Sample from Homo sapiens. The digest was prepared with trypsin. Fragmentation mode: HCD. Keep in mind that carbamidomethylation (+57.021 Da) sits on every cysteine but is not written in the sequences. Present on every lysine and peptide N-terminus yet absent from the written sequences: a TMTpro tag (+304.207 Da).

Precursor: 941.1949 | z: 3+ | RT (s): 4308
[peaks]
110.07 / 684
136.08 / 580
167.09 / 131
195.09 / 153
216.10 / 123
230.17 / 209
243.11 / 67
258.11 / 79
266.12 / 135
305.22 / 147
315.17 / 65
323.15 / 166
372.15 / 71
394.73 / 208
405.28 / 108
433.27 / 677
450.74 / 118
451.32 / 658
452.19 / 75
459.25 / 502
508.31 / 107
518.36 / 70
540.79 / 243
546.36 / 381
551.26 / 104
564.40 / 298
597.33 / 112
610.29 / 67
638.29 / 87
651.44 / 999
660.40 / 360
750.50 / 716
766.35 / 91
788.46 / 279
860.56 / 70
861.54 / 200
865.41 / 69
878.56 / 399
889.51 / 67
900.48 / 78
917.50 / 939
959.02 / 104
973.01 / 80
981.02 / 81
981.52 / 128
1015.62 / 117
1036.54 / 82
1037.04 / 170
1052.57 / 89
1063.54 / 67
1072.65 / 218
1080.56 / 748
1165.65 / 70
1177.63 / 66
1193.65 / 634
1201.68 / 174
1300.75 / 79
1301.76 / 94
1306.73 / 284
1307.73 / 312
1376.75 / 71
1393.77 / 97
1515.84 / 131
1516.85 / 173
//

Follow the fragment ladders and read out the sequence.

The precursor, m/z 941.1949 with charge state 3+, has neutral mass 2820.563 Da.

For the y series, read from the C-terminus and start from water plus a proton (19.018):
y1 451.32: +432.30 = K(+304.21)
y2 564.40: +113.08 = L/I
y3 651.44: +87.04 = S
y4 750.50: +99.06 = V
y5 878.56: +128.06 = Q
y6 1015.62: +137.06 = H
y7 1072.65: +57.03 = G
y8 1201.68: +129.03 = E
y9 1300.75: +99.07 = V
y11 1515.84: +215.09 = a gap (could be N + T, or Q + S, in either order)
End of the y ladder to MH+: 1305.73 = an unread stretch

The b series is read from the N-terminus and starts from a proton (1.007):
b1 433.27: +432.26 = Q with the terminal +304.21
b2 546.36: +113.09 = L/I
b3 660.40: +114.04 = N
b4 788.46: +128.06 = Q
b5 917.50: +129.04 = E
b6 1080.56: +163.06 = Y
b7 1193.65: +113.09 = L/I
b8 1306.73: +113.08 = L/I
b9 1393.77: +87.04 = S

Between the cleavages of b 1393.77 and y 1300.75, by the precursor mass: 128.06 = Q

Peptide: QINQEYLISQVEGHQVSLK | calculated mass: 2820.563 Da. Note that the steps do not separate L from I.

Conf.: 0.99
Peaks accounted for:
| m/z | ion |
|---|---|
| 451.32 | y1 |
| 564.40 | y2 |
| 651.44 | y3 |
| 750.50 | y4 |
| 878.56 | y5 |
| 1015.62 | y6 |
| 508.31 | y6²⁺ |
| 1072.65 | y7 |
| 1201.68 | y8 |
| 1300.75 | y9 |
| 1515.84 | y11 |
| 433.27 | b1 |
| 546.36 | b2 |
| 660.40 | b3 |
| 788.46 | b4 |
| 917.50 | b5 |
| 1080.56 | b6 |
| 1193.65 | b7 |
| 1306.73 | b8 |
| 1393.77 | b9 |
| 1036.54 | b15²⁺ |
| 860.56 | y5-H2O |
| 861.54 | y5-NH3 |
| 900.48 | b5-NH3 |
| 1063.54 | b6-NH3 |
| 405.28 | a1 |
| 518.36 | a2 |
| 889.51 | a5 |
| 1052.57 | a6 |
| 1165.65 | a7 |
| 167.09 | GH-CO internal |
| 195.09 | GH internal |
| 216.10 | SQ internal |
| 243.11 | NQ internal |
| 258.11 | QE internal |
| 266.12 | HQ internal |
| 315.17 | SQV internal |
| 323.15 | GHQ internal |
| 372.15 | NQE internal |
| 452.19 | EGHQ internal |
| 110.07 | imm(H) |
| 136.08 | imm(Y) |
| 305.22 | whole tag |
| 1037.04 | b15²⁺ 13C |
| 1301.76 | y9 13C |
| 1307.73 | b8 13C |
| 1516.85 | y11 13C |